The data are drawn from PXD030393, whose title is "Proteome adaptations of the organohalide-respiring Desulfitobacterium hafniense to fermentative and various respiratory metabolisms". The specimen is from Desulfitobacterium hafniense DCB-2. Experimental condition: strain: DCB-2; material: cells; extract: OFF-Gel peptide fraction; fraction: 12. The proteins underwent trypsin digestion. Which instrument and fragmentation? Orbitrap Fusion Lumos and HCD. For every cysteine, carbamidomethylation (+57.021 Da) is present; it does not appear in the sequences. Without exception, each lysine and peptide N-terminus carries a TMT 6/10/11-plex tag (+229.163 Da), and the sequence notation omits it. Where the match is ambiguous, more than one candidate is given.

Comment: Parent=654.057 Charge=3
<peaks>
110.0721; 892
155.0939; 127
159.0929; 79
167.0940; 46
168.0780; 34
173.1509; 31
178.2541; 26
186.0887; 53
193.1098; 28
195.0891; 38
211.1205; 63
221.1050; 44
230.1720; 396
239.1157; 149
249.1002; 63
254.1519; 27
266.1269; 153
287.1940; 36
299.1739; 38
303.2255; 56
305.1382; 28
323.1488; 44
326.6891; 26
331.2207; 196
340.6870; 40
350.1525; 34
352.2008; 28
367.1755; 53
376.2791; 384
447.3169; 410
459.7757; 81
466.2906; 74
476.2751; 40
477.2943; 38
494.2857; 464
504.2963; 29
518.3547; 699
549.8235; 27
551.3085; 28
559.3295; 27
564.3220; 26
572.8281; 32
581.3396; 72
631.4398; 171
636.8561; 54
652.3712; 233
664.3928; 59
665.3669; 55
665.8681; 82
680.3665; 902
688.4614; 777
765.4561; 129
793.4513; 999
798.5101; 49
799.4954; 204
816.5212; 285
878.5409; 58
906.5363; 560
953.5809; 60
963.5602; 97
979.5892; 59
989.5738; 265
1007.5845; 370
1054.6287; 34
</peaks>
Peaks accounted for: y(1) at 376.2791, y(2) at 447.3169, y(3) at 518.3547, y(4) at 631.4398, y(5) at 688.4614, y(6) at 816.5212, y(7) at 953.5809, y(7)++ at 477.2943, y(8) at 1054.6287, b(1) at 331.2207, b(2) at 494.2857, b(3) at 680.3665, b(4) at 793.4513, b(5) at 906.5363, b(6) at 1007.5845, b(7)++ at 572.8281, b(8)++ at 636.8561, b(9)++ at 665.3669, y(6)-NH3 at 799.4954, b(2)-H2O at 476.2751, b(6)-H2O at 989.5738, a(1) at 303.2255, a(2) at 466.2906, a(3) at 652.3712, a(4) at 765.4561, a(5) at 878.5409, a(6) at 979.5892, internal QG at 186.0887, internal TH-CO at 211.1205, internal TH-H2O at 221.1050, internal TH at 239.1157, internal HQ at 266.1269, internal QGI at 299.1739, internal HQG at 323.1488, internal YW at 350.1525, internal LTH at 352.2008, internal THQ at 367.1755, immonium H at 110.0721, immonium W at 159.0929, whole tag at 230.1720, b(9)++ 13C at 665.8681
Suggested sequence: TYWLLTHQGIAAK, 99%
Formula: C87[13C]8H148N20[15N]2O22; Calculated monoisotopic mass: 1959.1348 Da; Share of listed intensity explained: 90%; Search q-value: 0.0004; Source protein: Carboxyl-terminal protease (Dhaf_4427, B8FVN0); Protein positions: 523-535; Observed mass: 1959.149 Da; Order not fixed by the main ion series: none